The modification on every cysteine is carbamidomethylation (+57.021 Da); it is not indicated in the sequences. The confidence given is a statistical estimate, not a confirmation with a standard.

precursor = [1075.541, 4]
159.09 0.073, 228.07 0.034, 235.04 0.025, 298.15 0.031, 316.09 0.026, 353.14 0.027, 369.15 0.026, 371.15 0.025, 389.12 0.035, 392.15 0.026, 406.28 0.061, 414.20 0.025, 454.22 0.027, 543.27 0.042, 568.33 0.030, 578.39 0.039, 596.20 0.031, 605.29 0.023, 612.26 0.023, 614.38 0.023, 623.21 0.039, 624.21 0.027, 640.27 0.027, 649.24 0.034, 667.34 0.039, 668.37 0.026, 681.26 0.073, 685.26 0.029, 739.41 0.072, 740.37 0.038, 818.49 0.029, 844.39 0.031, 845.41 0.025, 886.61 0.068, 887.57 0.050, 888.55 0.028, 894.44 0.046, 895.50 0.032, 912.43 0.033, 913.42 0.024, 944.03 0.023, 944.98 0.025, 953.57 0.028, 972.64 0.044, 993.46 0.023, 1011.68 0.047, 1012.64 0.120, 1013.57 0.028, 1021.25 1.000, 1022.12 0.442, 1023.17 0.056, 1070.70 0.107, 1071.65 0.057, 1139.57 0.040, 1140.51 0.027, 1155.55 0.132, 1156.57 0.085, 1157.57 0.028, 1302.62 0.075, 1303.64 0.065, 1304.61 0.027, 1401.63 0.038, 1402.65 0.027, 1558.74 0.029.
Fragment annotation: no assignments
Likeliest peptide: no peptide assigned
Observed mass: 4298.135 Da

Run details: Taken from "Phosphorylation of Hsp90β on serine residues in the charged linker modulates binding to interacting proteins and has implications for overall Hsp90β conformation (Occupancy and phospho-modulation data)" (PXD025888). The biological material was derived from Homo sapiens. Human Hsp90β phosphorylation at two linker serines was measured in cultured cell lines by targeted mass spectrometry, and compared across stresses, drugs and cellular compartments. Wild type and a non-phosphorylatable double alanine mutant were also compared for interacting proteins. Acquisition instrument: Orbitrap Fusion. Fragment masses are of low resolution, good to about 0.5 m/z.